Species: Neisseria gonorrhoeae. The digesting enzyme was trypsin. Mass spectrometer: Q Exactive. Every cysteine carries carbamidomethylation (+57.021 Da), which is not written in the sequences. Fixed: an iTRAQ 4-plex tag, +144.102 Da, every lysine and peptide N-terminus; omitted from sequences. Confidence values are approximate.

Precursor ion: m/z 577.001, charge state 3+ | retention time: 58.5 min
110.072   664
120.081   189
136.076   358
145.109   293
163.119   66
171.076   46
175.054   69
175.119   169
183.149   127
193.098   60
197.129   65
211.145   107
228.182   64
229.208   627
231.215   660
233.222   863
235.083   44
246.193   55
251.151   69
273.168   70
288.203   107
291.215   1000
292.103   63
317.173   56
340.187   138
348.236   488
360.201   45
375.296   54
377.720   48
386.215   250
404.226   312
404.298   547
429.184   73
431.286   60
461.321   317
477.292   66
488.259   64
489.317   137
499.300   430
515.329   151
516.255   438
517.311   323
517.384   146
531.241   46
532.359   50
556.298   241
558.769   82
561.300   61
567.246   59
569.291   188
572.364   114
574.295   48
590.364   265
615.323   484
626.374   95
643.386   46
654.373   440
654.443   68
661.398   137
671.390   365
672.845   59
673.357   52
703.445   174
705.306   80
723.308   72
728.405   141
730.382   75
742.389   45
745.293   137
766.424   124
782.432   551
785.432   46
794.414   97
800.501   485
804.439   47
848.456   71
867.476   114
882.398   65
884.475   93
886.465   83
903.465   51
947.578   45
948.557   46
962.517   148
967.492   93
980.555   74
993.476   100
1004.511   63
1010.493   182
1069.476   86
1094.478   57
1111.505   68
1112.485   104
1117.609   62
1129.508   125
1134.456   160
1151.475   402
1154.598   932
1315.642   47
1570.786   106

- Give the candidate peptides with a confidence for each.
  ATSIHQFPLEIGK
Estimated confidence: 99%
Runners-up: none

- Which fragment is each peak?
  imm. H = 110.072 | imm. F = 120.081 | whole tag = 145.109 | y(1) = 291.215 | int. PLE = 340.187 | y(2) = 348.236 | b(3)-H2O = 386.215 | b(3) = 404.226 | y(3) = 461.321 | a(4) = 489.317 | b(4)-H2O = 499.300 | b(4) = 517.311 | y(4) = 590.364 | a(5) = 626.374 | b(5) = 654.373 | y(5) = 703.445 | b(6) = 782.432 | y(6) = 800.501 | y(7) = 947.578